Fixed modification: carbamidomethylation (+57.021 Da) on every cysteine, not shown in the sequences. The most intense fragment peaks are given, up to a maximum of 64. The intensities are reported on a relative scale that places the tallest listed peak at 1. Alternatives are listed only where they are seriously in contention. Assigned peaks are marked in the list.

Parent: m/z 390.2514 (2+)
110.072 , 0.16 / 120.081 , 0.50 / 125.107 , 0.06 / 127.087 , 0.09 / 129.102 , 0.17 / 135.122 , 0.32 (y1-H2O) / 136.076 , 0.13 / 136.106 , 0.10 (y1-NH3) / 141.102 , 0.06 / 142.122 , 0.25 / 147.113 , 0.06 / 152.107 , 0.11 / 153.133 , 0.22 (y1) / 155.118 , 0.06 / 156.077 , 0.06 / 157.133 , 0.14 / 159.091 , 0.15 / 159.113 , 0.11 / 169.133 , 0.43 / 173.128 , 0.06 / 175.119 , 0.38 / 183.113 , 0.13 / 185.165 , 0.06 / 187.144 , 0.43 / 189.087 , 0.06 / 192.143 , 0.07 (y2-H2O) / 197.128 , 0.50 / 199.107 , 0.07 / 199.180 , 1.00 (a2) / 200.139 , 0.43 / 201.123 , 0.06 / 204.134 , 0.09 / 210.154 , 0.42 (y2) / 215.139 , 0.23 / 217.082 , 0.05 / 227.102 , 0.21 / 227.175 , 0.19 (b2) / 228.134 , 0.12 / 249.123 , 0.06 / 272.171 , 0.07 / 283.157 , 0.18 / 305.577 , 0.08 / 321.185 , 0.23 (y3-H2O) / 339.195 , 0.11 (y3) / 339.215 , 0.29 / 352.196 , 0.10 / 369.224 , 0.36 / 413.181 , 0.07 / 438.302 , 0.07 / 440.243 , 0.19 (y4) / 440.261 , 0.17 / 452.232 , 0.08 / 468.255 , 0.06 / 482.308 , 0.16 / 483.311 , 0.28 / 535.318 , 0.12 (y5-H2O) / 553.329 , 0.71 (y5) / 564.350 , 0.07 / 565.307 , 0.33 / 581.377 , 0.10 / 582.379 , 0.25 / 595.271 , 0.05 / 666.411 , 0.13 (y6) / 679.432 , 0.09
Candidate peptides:
1) LILTEGK[+6.0201]	0.99
Theoretical neutral mass: 778.4896 Da
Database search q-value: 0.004
Residues the ladder does not order: none

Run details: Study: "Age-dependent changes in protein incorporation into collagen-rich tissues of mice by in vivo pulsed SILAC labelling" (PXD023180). The sample was taken from Mus musculus. Sample details: treatment: pulsed SILAC heavy lysine diet. Protease: trypsin. How were the ions fragmented? By HCD.